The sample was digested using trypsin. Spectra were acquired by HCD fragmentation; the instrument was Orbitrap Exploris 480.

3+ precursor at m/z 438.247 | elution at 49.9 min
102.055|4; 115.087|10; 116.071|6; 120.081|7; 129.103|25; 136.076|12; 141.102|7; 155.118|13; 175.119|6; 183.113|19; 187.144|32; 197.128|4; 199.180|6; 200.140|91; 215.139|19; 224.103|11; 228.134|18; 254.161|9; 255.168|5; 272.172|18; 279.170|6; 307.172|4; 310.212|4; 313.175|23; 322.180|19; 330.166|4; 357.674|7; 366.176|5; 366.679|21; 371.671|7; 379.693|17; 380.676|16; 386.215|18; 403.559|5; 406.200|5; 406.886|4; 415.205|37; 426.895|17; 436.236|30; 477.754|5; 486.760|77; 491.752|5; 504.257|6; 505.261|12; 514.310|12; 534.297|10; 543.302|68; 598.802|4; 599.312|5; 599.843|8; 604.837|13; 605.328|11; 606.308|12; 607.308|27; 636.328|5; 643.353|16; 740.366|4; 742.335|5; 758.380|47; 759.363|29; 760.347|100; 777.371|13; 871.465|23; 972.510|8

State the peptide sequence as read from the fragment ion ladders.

A precursor at m/z 438.247 with charge 3+ means a neutral mass of 1311.719 Da.

Beginning at water plus a proton (19.018), read the y ions from the C-terminus:
y1 175.119: +156.101 = R
y2 272.172: +97.053 = P
y3 386.215: +114.043 = N
y4 514.310: +128.095 = K
y5 643.353: +129.043 = E
y6 758.380: +115.027 = D
y7 871.465: +113.085 = L/I
y8 972.510: +101.045 = T
Last y ion to MH+: 340.22 = a gap that this step does not resolve

Result: {340.22}TLDEKNPR, incomplete where a mass is shown. Read L as L or I.

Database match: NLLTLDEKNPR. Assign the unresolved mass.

NLL weighs 340.211, for the gap of 340.22.
Peptide mass: 1311.715 Da (calculated).

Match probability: 0.99
Peaks accounted for: 102.055 is Imm-E; 175.119 is y1+; 187.144 is internal-LT-CO; 197.128 is internal-LT-H2O; 200.140 is a2+; 215.139 is internal-LT; 228.134 is b2+; 254.161 is y2-H2O+; 272.172 is y2+; 313.175 is y5-H2O++; 322.180 is y5++; 330.166 is internal-TLD; 379.693 is y6++; 386.215 is y3+; 436.236 is y7++; 477.754 is y8-H2O++; 486.760 is y8++; 514.310 is y4+; 534.297 is y9-H2O++; 543.302 is y9++; 599.843 is y10++; 643.353 is y5+; 740.366 is y6-H2O+; 758.380 is y6+; 871.465 is y7+; 972.510 is y8+